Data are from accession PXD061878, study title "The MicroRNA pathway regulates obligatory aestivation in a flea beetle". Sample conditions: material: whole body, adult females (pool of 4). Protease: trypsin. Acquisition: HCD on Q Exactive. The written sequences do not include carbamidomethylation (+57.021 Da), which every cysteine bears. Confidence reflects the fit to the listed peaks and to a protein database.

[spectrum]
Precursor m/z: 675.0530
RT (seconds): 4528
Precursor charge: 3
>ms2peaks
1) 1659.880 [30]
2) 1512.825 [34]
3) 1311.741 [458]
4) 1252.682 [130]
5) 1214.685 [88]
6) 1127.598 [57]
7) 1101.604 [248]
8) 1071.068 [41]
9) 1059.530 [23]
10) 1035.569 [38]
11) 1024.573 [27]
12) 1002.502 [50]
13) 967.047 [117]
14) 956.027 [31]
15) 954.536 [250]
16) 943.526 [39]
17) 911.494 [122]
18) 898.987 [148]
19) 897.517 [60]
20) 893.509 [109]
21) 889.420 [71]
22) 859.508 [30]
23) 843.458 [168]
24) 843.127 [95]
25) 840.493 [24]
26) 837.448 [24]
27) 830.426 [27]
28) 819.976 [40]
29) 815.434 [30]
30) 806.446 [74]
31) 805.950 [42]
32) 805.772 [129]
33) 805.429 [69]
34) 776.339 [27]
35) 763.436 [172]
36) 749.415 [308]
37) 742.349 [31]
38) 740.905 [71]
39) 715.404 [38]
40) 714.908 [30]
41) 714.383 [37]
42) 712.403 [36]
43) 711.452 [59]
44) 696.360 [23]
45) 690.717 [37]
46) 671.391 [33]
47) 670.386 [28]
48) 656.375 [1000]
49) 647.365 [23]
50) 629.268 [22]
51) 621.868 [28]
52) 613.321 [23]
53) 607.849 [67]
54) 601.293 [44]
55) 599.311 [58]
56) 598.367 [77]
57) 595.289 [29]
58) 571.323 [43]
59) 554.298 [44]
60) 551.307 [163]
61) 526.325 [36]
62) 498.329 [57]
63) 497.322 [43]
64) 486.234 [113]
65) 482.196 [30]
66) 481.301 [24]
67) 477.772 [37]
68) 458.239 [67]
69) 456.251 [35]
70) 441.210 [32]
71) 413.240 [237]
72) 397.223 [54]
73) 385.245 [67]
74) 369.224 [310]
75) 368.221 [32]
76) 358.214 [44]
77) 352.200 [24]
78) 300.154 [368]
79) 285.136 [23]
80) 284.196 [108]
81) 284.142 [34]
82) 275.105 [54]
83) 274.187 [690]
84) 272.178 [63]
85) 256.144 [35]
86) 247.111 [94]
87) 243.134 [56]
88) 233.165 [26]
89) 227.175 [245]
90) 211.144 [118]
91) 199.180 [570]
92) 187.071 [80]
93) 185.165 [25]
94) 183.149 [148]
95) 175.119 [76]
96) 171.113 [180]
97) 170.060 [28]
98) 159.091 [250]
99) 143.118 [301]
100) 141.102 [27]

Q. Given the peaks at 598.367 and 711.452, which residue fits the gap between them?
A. The peaks are 113.085 apart, matching leucine or isoleucine (L/I) with residue mass 113.084.

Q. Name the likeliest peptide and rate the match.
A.
1) ILGELWPLFGGELTKPPR - 99%

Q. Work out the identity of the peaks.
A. internal LG-CO 143.118, imm. W 159.091, internal LG 171.113, y1 175.119, internal PL-CO 183.149, internal GE 187.071, a2 199.180, internal PL 211.144, b2 227.175, internal EL 243.134, b3 284.196, internal LGE 300.154, y3-NH3 352.200, internal PLF 358.214, y3 369.224, a4 385.245, internal LWP 397.223, b4 413.240, y9^2+ 477.772, internal GELW 486.234, y4 497.322, a5 498.329, b5 526.325, y10^2+ 551.307, y5 598.367, y11^2+ 607.849, y12-H2O^2+ 647.365, y12^2+ 656.375, y6 711.452, b6 712.403, y13-NH3^2+ 740.905, y13^2+ 749.415, y14^2+ 805.950, y14^2+ isotope 806.446, y7 840.493, y8 897.517, y16^2+ 898.987, y9 954.536, y10 1101.604, y11 1214.685, y12 1311.741

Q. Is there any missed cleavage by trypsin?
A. Missed sites: 0.